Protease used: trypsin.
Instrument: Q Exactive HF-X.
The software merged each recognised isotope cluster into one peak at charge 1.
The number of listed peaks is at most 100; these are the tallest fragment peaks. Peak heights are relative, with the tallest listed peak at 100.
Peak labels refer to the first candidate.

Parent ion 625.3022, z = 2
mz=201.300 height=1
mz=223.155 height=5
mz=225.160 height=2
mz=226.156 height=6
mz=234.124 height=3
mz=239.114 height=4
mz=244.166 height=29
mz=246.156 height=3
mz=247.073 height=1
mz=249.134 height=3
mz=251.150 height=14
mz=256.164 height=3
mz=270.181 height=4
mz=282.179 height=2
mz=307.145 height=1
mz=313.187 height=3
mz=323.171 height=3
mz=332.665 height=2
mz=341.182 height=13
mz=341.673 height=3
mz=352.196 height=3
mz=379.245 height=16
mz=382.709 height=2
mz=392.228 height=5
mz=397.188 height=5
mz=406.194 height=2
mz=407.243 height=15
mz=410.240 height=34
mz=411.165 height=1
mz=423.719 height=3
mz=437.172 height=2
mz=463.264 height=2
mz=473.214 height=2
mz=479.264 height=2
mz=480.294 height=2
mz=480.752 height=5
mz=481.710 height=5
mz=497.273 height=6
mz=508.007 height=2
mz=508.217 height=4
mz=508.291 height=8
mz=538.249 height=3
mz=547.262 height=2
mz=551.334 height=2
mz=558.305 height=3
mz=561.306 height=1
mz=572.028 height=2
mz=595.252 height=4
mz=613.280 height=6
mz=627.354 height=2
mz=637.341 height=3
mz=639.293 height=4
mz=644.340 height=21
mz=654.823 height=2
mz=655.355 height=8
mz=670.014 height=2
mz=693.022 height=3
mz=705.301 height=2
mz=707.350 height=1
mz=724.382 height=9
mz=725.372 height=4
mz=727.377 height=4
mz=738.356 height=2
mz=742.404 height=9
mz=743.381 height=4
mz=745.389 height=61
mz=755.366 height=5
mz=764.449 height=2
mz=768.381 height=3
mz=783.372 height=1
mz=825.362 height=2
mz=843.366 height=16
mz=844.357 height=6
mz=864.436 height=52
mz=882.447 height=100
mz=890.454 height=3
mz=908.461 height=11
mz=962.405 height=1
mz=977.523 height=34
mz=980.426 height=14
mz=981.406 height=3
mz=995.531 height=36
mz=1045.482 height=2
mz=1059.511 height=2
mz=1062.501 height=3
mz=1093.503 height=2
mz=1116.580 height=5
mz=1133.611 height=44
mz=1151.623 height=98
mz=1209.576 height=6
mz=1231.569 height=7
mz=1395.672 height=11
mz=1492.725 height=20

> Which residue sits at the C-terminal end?
The residue is lysine (K).

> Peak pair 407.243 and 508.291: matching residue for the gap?
The residue mass of threonine (T) is 101.048, which matches the gap of 101.048.

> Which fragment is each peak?
y2 +PK: 244.166
y3 +S[+79.9663]: 411.165
y4 +P: 508.217
y5 +S: 595.252
y7 +TF: 843.366
y8 +H: 980.426
y9 +L: 1093.503
y9^2: 547.262
b3 +GVL: 270.181
b4 +H: 407.243
b5 +T: 508.291
b6 +F: 655.355
y2-H2O: 226.156
y3-H3PO4: 313.187
y4-H3PO4: 410.240
y5-H3PO4: 497.273
y6-H3PO4: 644.340
y7-H3PO4: 745.389
y7-H2O: 825.362
y8-H3PO4: 882.447
y8-H2O: 962.405
y8-H2O^2: 481.710
y9-H3PO4: 995.531
y9-H2O^2: 538.249
b6-H2O: 637.341
b7-H2O: 724.382
b9-H3PO4: 908.461
a4: 379.245
a5: 480.294
internal LH-CO: 223.155
internal HT: 239.114
internal LH: 251.150
internal LHT: 352.196
internal HTFS: 473.214

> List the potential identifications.
GVLHTFSPS[+79.9663]PK, 0.99